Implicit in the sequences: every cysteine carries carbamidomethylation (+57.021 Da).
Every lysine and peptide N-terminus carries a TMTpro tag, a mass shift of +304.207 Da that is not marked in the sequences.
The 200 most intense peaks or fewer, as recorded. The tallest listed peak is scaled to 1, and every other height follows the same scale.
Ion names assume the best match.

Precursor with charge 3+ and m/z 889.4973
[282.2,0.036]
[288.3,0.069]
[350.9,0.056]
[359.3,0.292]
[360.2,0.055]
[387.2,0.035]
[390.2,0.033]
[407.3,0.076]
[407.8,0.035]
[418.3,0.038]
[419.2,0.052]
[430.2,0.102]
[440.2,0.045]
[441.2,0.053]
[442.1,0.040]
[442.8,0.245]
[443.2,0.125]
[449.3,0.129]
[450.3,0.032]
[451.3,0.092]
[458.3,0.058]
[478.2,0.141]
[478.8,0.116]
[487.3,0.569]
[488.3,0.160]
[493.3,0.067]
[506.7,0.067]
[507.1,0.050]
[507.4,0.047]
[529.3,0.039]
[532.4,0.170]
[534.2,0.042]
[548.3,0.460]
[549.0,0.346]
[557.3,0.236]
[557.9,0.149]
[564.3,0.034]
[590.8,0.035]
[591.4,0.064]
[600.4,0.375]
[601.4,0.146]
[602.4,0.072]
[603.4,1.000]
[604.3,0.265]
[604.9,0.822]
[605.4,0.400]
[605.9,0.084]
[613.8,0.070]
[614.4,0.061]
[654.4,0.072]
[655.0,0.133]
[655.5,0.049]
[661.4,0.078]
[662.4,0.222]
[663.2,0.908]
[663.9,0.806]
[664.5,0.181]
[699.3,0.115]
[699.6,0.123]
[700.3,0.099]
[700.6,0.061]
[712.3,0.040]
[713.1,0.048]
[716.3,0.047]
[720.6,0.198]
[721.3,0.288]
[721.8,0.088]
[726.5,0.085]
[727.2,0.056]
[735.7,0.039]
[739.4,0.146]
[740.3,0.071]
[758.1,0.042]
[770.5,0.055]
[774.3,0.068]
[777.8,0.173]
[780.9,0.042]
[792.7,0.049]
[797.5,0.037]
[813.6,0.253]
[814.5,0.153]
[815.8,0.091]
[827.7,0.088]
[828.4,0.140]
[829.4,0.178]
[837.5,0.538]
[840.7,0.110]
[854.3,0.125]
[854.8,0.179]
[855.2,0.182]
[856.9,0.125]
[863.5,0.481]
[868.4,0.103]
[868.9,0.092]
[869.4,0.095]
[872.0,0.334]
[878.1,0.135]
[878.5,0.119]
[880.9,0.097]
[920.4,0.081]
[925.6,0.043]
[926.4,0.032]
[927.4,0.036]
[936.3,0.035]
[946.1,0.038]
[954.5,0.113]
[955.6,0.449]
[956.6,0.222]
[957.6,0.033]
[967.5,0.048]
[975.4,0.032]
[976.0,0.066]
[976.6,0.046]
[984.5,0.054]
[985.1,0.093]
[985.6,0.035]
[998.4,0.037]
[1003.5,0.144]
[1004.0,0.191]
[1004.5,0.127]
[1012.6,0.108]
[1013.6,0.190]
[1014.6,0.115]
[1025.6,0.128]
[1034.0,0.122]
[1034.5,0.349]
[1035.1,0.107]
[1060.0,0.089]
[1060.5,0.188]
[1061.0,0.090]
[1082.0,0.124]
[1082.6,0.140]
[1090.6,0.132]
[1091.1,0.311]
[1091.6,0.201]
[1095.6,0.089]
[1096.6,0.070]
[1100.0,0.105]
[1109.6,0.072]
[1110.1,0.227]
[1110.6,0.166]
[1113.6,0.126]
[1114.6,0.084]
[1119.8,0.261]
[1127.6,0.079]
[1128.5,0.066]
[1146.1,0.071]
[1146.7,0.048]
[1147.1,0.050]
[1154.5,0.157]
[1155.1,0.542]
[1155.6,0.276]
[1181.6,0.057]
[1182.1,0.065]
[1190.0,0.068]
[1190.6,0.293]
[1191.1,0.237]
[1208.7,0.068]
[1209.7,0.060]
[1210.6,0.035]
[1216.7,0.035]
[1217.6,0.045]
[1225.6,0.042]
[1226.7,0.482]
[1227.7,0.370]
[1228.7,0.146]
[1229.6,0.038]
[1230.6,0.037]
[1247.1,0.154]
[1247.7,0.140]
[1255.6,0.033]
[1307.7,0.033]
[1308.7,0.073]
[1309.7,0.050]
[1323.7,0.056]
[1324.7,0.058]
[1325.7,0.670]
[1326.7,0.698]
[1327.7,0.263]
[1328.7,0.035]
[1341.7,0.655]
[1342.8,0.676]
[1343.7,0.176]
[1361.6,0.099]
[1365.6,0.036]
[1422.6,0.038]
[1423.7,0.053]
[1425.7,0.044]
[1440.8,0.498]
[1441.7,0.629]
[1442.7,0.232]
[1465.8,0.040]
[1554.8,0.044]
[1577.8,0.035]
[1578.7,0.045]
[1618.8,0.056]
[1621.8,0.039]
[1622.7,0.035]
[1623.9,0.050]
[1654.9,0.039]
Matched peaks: 288.3 y2 +LR, 359.3 y3 +A, 430.2 y4 +A, 487.3 y5 +G, 600.4 y6 +L, 1013.6 y10, 1127.6 y11 +N, 1325.7 y13 +PT, 663.2 y13++, 1440.8 y14 +D, 1654.9 y16 +TL, 856.9 y17++ +G, 419.2 b1 +N, 532.4 b2 +L, 603.4 b3 +A, 813.6 b5 +PL, 955.6 b7 +AA, 1012.6 b8 +G, 1113.6 b9 +T, 1226.7 b10 +L, 1341.7 b11 +D, 1034.5 b18++, 1091.1 b19++ +L, 1155.1 b21++ +GA, 1323.7 b11-H2O, 1324.7 b11-NH3, 1110.1 b20-H2O++, 828.4 y8 or y16++, 360.2 y3 isotope, 488.3 y5 isotope, 601.4 y6 isotope, 604.3 b3 isotope, 814.5 b5 isotope, 956.6 b7 isotope, 1014.6 y10 isotope, 1114.6 b9 isotope, 1128.5 y11 isotope, 1227.7 b10 isotope, 1326.7 y13 isotope, 1342.8 b11 isotope
Sequences that fit:
  NLAPLAAGTLDPTNQGEVLGAALR (prob. 99%)
Mods: only the fixed ones
Precursor mass error: -0.9 ppm
Explained intensity: 39%
Protein match: ANTAR domain-containing protein (KY5_7909c, A0A291QN21)
Location: 118-141
Observed mass: 2665.470 Da
Order taken from the database: P4-L5, P12-T13, Q15-V18, L23-R24

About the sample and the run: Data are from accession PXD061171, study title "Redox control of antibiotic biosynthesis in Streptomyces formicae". organism=Streptomyces formicae. The sample: material: whole-cell biomass; medium: SFM agar; time: 5 days growth. The digestion used trypsin. Peptides were fragmented with CID and the spectra were recorded on Orbitrap Eclipse. Fragment tolerance: 0.5 m/z.